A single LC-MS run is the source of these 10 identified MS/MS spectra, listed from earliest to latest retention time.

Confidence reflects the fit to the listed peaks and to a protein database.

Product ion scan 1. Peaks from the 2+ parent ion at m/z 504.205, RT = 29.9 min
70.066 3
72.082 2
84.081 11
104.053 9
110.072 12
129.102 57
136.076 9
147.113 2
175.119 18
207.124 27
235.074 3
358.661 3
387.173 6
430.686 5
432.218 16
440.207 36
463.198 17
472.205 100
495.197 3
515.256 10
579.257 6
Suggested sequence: M[Oxidation]SGHM[Oxidation]GAER
Confidence in the match: 0.99
Chemical formula: C37H62N14O15S2; From protein: Large ribosomal subunit protein uL3 (rplC, Q88QN5)
Ion assignments: y_1 (175.119), y_4 (432.218), y_5 (579.257), y_6^2 (358.661), y_7^2 (387.173), y_8^2 (430.686), b_2 (235.074), y_5-CH4SO (515.256), parent-CH4SO^2 (472.205), parent-H2O^2 (495.197), imm(M) (104.053), imm(H) (110.072)

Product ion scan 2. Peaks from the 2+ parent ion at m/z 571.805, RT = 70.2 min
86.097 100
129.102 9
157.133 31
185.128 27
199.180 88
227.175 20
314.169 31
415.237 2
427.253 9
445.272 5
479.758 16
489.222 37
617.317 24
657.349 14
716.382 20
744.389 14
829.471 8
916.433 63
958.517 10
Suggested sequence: LLGDSPDAQVK
Confidence in the match: 0.90
Chemical formula: C49H83N13O18; From protein: Probable malate:quinone oxidoreductase 1 (mqo1, Q88PU7)
Ion assignments: y_4 (445.272), y_6 (657.349), y_7 (744.389), y_9 (916.433), b_2 (227.175), y_1-H2O (129.102), a_2 (199.180), imm(L/I) (86.097)

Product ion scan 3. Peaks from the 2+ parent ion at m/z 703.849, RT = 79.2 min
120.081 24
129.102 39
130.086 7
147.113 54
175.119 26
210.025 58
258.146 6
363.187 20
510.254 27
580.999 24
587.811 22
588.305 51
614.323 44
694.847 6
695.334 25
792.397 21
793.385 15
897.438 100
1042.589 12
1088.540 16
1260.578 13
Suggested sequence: RASGELPADFSEK
Confidence in the match: 0.90
Chemical formula: C60H95N17O22; From protein: Transketolase (tktA, Q88D62)
Ion assignments: y_1 (147.113), y_3 (363.187), y_4 (510.254), b_6 (614.323), b_9 (897.438), b_12 (1260.578), y_1-H2O (129.102), y_1-NH3 (130.086), y_2-H2O (258.146), parent-H2O^2 (694.847), parent-NH3^2 (695.334), imm(F) (120.081)

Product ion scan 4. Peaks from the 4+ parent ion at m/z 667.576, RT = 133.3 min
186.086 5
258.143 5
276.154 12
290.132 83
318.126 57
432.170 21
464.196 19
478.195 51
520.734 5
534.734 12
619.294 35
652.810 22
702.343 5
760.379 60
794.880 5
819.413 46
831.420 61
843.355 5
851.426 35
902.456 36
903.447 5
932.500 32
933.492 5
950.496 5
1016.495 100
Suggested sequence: LTQHIEEVEGQVTQEGHFTIDEK
Confidence in the match: 0.90
Chemical formula: C115H179N31O42; From protein: Protein translocase subunit SecA (secA, Q88N69)
Ion assignments: y_2 (276.154), y_11^2 (652.810), y_12^2 (702.343), y_14^2 (794.880), b_7 (851.426), b_8 (950.496), y_2-H2O (258.143)

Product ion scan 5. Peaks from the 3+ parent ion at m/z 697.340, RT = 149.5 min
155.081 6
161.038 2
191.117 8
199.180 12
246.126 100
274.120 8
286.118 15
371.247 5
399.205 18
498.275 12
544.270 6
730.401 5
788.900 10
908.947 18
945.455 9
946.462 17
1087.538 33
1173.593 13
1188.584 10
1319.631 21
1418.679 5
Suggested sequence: C[Carbamidomethyl]IPGMLVMTPSDENELRK
Confidence in the match: 0.90
Chemical formula: C87H148N24O29S3; From protein: 1-deoxy-D-xylulose-5-phosphate synthase (dxs, Q88QG7)
Ion assignments: y_9 (1087.538), y_9^2 (544.270), y_10 (1188.584), y_11 (1319.631), y_12 (1418.679), y_16^2 (908.947), b_2 (274.120), a_2 (246.126), PG internal (155.081), IPGM internal (399.205), PGMLV internal (498.275)

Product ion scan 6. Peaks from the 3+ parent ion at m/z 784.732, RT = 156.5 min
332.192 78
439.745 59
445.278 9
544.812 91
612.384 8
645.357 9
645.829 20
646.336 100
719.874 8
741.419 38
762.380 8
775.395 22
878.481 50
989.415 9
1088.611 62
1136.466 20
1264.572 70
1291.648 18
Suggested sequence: WWDRESEFKPLHEINPLR
Confidence in the match: 0.90
Chemical formula: C109H158N30O29; From protein: Ubiquinone biosynthesis O-methyltransferase (ubiG, Q88M10)
Ion assignments: y_5 (612.384), y_6 (741.419), y_7 (878.481), y_7^2 (439.745), y_9 (1088.611), y_9^2 (544.812), b_7 (989.415), b_8 (1136.466), b_9 (1264.572)

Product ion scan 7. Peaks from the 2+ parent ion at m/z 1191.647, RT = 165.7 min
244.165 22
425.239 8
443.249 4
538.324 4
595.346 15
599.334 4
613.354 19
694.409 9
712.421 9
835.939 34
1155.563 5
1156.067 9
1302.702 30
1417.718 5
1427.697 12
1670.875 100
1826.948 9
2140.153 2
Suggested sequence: EIVTLGVPGVDPNKAVGTYVEPK
Confidence in the match: 0.90
Chemical formula: C108H176N26O34; From protein: tRNA uridine(34) hydroxylase (trhO, Q88M17)
Ion assignments: y_2 (244.165), y_12 (1302.702), y_13 (1417.718), y_16 (1670.875), y_16^2 (835.939), y_18 (1826.948), y_21 (2140.153), b_4 (443.249), b_6 (613.354), b_7 (712.421), b_4-H2O (425.239), b_5-H2O (538.324), b_6-H2O (595.346), b_7-H2O (694.409)

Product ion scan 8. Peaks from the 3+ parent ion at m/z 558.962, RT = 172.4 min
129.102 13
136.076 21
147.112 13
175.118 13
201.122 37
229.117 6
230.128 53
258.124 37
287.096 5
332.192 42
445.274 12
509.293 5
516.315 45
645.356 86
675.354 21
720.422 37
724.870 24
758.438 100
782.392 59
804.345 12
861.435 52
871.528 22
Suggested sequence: MSLTNEQIIEAIGQK
Confidence in the match: 0.99
Chemical formula: C71H123N19O25S; From protein: Large ribosomal subunit protein bL12 (rplL, P0A157)
Ion assignments: y_1 (147.112), y_3 (332.192), y_4 (445.274), y_5 (516.315), y_6 (645.356), y_7 (758.438), y_8 (871.528), b_7 (804.345), y_1-H2O (129.102), SL internal (201.122)

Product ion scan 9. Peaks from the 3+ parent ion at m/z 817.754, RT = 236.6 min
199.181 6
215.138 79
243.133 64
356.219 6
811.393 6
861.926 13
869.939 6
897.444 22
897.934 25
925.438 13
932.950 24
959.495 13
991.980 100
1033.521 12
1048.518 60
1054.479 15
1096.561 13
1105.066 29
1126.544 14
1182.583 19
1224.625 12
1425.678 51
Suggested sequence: ELLIDESLIGWKEYEMEVVR
Confidence in the match: 0.90
Chemical formula: C111H175N25O35S; From protein: Carbamoyl phosphate synthase large chain (carB, Q88DU6)
Ion assignments: y_7 (925.438), y_8 (1054.479), y_9 (1182.583), y_11 (1425.678), y_14^2 (869.939), y_16^2 (991.980), y_17^2 (1048.518), y_18^2 (1105.066), b_2 (243.133), b_3 (356.219), y_18-NH3^2 (1096.561), a_2 (215.138)

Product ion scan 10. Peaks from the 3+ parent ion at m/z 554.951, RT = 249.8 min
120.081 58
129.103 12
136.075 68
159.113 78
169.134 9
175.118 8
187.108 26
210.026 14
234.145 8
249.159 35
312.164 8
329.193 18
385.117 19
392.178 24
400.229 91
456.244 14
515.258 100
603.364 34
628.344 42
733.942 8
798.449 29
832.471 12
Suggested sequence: SVTMMALMGLIDAPGR
Confidence in the match: 0.90
Chemical formula: C70H123N19O21S3; From protein: ABC-type dipeptide transporter (dppD, Q88PH1)
Ion assignments: y_1 (175.118), y_3 (329.193), y_4 (400.229), y_5 (515.258), y_6 (628.344), y_8 (798.449), b_2 (187.108), y_3-NH3 (312.164), y_9-H2O^2 (456.244), a_2 (159.113)

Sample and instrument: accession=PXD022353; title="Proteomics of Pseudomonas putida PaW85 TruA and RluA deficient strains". Sample species: Pseudomonas putida KT2440. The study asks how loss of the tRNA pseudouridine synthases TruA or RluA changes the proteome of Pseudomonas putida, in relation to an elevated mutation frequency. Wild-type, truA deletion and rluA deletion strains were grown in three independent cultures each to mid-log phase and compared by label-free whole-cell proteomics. Proteins were cut into peptides with trypsin. Measurements were performed with LTQ Orbitrap XL as the instrument.